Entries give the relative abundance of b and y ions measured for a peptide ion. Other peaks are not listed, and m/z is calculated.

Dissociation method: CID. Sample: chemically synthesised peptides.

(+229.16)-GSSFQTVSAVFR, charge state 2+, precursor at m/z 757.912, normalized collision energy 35
287.192 (9) b1
322.187 (7) y2
374.224 (13) b2
421.256 (5) y3
454.253 (1) y8(2+)
461.256 (23) b3
492.293 (9) y4
579.325 (25) y5
608.324 (30) b4
678.393 (17) y6
736.383 (100) b5
779.441 (27) y7
837.430 (38) b6
907.500 (26) y8
936.499 (35) b7
1023.531 (22) b8
1054.568 (21) y9
1094.568 (30) b9
1141.600 (22) y10
1193.636 (41) b10
1228.632 (17) y11
1340.705 (27) b11

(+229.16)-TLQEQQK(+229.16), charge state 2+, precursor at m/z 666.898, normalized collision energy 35
331.218 (68) b1
376.276 (70) y1
381.221 (1) y4(2+)
444.302 (55) b2
445.251 (12) y5(2+)
501.793 (2) y6(2+)
504.334 (48) y2
572.361 (72) b3
632.393 (100) y3
701.403 (98) b4
761.435 (83) y4
829.462 (42) b5
889.494 (84) y5
957.520 (59) b6
1002.578 (93) y6

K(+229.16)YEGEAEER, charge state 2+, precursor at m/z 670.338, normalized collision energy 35
252.624 (1) y4(2+)
304.162 (59) y2
454.240 (2) b6(2+)
491.709 (2) y8(2+)
504.241 (53) y4
521.328 (19) b2
583.282 (2) b8(2+)
633.284 (3) y5
650.371 (46) b3
690.305 (49) y6
707.393 (6) b4
819.348 (8) y7
836.435 (66) b5
907.472 (18) b6
1036.515 (100) b7
1165.557 (38) b8

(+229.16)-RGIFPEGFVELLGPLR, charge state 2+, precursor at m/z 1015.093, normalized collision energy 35
385.256 (7) y3
386.271 (18) b1
442.277 (30) y4
443.293 (14) b2
555.361 (11) y5
556.377 (11) b3
567.319 (11) b8(2+)
615.348 (2) y11(2+)
616.853 (9) b9(2+)
663.874 (2) y12(2+)
668.445 (75) y6
681.374 (61) b10(2+)
703.445 (25) b4
737.916 (39) b11(2+)
793.951 (9) y14(2+)
794.458 (16) b12(2+)
797.488 (11) y7
800.498 (9) b5
822.461 (11) y15(2+)
871.496 (55) b14(2+)
896.556 (11) y8
928.038 (41) b15(2+)
929.541 (100) b6
986.562 (43) b7
1043.625 (9) y9
1100.646 (95) y10
1133.630 (16) b8
1229.689 (5) y11
1232.699 (11) b9
1326.742 (55) y12
1361.741 (50) b10
1473.810 (23) y13
1474.826 (30) b11
1586.894 (7) y14
1587.910 (23) b12
1643.916 (45) y15
1644.931 (66) b13
1855.068 (20) b15

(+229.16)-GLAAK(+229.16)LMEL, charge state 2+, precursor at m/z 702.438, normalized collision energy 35
287.192 (4) b1
400.276 (6) b2
450.308 (16) b5(2+)
471.313 (6) b3
506.850 (23) b6(2+)
542.350 (5) b4
559.346 (4) y8(2+)
572.370 (27) b7(2+)
636.891 (100) b8(2+)
862.527 (5) y5
899.608 (2) b5
933.564 (6) y6
1004.601 (8) y7
1012.692 (2) b6
1117.685 (3) y8
1143.732 (1) b7

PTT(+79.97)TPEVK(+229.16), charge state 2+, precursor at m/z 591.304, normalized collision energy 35
351.223 (1) y4(2+)
376.276 (3) y1
380.122 (1) b3
475.344 (1) y2
481.169 (2) b4
542.778 (100) y7(2+)
701.440 (19) y4
802.487 (2) y5

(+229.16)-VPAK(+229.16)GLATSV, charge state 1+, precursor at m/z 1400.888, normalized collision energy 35
854.586 (10) b4
904.567 (6) y7
911.608 (7) b5
975.604 (1) y8
1024.692 (14) b6
1072.656 (100) y9
1095.729 (18) b7
1196.777 (14) b8
1283.809 (8) b9

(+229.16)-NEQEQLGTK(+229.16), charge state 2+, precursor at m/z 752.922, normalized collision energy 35
344.213 (32) b1
376.276 (36) y1
473.256 (53) b2
477.323 (19) y2
516.798 (5) y7(2+)
534.345 (100) y3
581.319 (4) y8(2+)
601.314 (38) b3
647.429 (54) y4
730.357 (89) b4
775.488 (38) y5
858.415 (60) b5
904.530 (35) y6
971.500 (68) b6
1028.521 (24) b7
1032.589 (46) y7
1129.569 (25) b8
1161.631 (24) y8

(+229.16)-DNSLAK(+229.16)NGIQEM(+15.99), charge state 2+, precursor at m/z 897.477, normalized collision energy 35
345.197 (8) b1
459.240 (2) b2
544.329 (4) b6(2+)
546.272 (5) b3
593.260 (1) y5
601.351 (11) b7(2+)
629.861 (8) b8(2+)
659.356 (6) b4
686.403 (16) b9(2+)
707.303 (1) y6
725.382 (1) y11(2+)
730.393 (9) b5
750.433 (32) b10(2+)
814.954 (100) b11(2+)
1064.561 (5) y7
1087.651 (5) b6
1135.598 (5) y8
1201.694 (3) b7
1248.682 (2) y9
1258.716 (2) b8
1335.714 (2) y10
1371.800 (7) b9
1449.757 (6) y11
1499.858 (1) b10